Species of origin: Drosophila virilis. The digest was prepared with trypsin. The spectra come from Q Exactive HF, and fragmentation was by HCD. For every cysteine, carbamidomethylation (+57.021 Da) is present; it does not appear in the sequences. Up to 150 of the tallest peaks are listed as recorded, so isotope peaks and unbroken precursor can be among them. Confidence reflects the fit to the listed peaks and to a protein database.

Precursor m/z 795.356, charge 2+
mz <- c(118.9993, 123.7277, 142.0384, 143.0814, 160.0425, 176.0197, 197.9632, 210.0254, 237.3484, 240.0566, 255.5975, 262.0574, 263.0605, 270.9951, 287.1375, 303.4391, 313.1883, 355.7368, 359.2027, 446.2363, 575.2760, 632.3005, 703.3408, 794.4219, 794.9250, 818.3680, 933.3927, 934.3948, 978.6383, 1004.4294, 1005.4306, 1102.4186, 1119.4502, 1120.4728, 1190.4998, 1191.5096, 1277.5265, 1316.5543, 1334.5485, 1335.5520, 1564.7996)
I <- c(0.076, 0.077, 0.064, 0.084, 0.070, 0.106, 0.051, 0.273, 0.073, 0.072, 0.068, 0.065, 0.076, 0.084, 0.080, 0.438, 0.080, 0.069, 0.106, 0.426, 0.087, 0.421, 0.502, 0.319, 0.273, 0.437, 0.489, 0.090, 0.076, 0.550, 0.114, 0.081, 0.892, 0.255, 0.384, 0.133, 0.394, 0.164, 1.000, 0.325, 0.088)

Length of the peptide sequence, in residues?
It contains 17 residues.

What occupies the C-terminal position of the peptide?
The residue is arginine (R).

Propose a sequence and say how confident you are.
AAIGSADADDAGESPSR
Conf.: 99%
Next best: nothing close

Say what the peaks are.
143.0814 b2, 313.1883 b4, 359.2027 y3, 446.2363 y4, 575.2760 y5, 632.3005 y6, 703.3408 y7, 818.3680 y8, 933.3927 y9, 934.3948 y9 isotope, 1004.4294 y10, 1005.4306 y10 isotope, 1102.4186 y11-NH3, 1119.4502 y11, 1190.4998 y12, 1191.5096 y12 isotope, 1277.5265 y13, 1316.5543 y14-H2O, 1334.5485 y14, 1335.5520 y14 isotope

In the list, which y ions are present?
y3, y4, y5, y6, y7, y8, y9, y10, y11, y12, y13 and y14.

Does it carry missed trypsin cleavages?
The peptide contains none.

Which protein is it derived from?
RanBD1 domain-containing protein (Dvir\GJ22132, B4LJM3), residues 49 to 65.

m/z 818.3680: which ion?
The peak at m/z 818.3680 belongs to y8, i.e. the last 8 residues (DAGESPSR), charge 1+.